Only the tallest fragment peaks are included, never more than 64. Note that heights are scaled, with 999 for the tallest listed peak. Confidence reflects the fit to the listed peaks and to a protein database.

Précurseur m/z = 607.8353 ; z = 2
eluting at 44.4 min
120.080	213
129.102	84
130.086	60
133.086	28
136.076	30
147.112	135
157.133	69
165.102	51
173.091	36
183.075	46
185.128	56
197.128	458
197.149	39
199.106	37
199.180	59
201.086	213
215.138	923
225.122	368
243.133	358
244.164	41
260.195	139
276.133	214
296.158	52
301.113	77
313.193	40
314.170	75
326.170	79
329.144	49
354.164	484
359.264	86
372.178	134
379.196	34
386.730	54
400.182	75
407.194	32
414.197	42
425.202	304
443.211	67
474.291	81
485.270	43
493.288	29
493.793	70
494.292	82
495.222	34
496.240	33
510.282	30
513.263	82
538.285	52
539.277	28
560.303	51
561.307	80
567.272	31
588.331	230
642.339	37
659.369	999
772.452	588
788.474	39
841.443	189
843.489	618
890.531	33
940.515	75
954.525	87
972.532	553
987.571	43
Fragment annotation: 129.102 -> y1-H2O; 130.086 -> y1-NH3; 147.112 -> y1; 157.133 -> int(AL-CO); 173.091 -> int(EA-CO); 183.075 -> int(EA-H2O); 185.128 -> int(AL); 201.086 -> int(EA); 215.138 -> a2; 225.122 -> b2-H2O; 243.133 -> b2; 260.195 -> y2; 296.158 -> int(LEA-H2O); 301.113 -> int(AND); 314.170 -> int(LEA); 329.144 -> int(NDV); 354.164 -> b3-H2O; 359.264 -> y3; 372.178 -> b3; 386.730 -> y7 2+; 400.182 -> int(ANDV); 414.197 -> int(LAND); 425.202 -> b4-H2O; 443.211 -> b4; 474.291 -> y4; 538.285 -> b5-H2O; 588.331 -> y5; 642.339 -> y6-NH3; 659.369 -> y6; 772.452 -> y7; 843.489 -> y8; 954.525 -> y9-H2O; 972.532 -> y9
First choice: ELEALANDVLK [0.99]
PTMs: none
Calculated mass: 1213.6554 Da
Mass error: +0.5 ppm
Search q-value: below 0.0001
Protein match: Cullin-associated NEDD8-dissociated protein 1 (cand-1, G5ED41)
Position in protein: 1249-1259
Neutral mass: 1213.656 Da

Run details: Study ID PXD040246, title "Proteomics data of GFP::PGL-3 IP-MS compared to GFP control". Origin (species): Caenorhabditis elegans. Experimental condition: material: embryos; treatment: heat stress (26 °C); extract: GFP-Trap immunoprecipitation. Protease: trypsin. MS/MS on Orbitrap Exploris 480, fragmentation by HCD.